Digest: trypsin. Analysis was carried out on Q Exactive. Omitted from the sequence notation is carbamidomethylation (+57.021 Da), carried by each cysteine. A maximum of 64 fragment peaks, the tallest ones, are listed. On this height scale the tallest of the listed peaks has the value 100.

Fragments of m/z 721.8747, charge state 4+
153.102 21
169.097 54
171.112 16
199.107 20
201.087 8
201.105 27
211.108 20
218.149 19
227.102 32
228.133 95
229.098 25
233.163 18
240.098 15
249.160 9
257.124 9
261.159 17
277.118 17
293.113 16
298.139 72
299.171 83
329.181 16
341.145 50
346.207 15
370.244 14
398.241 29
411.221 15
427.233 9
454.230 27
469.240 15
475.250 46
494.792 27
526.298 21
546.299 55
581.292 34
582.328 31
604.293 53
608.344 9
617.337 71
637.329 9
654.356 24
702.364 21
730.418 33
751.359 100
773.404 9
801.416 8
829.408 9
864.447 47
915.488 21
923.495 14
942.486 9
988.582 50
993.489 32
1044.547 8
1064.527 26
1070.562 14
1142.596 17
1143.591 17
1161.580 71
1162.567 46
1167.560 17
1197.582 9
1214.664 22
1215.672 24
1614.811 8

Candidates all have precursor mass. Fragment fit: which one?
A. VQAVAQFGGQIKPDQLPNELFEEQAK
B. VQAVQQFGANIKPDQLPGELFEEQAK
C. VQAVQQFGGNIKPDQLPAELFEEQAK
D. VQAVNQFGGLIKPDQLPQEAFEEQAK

C (VQAVQQFGGNIKPDQLPAELFEEQAK).

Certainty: 99%
Marked peaks: 169.097 [internal-PA], 171.112 [internal-AV], 201.087 [internal-AE], 211.108 [b2-NH3], 218.149 [y2], 228.133 [b2], 233.163 [internal-LF-CO], 257.124 [internal-QQ], 261.159 [internal-LF], 277.118 [internal-FE], 298.139 [internal-PAE], 299.171 [b3], 329.181 [y3-NH3], 341.145 [internal-PDQ], 346.207 [y3], 370.244 [a4], 398.241 [b4], 411.221 [internal-LPAE], 427.233 [internal-QAVQ], 454.230 [internal-PDQL], 469.240 [internal-KPDQ], 475.250 [y4], 526.298 [b5], 581.292 [y10++], 604.293 [y5], 637.329 [b6-NH3], 654.356 [b6], 751.359 [y6], 801.416 [b7], 864.447 [y7], 993.489 [y8], 1064.527 [y9], 1142.596 [b11], 1143.591 [b11 M+1], 1161.580 [y10], 1614.811 [y14]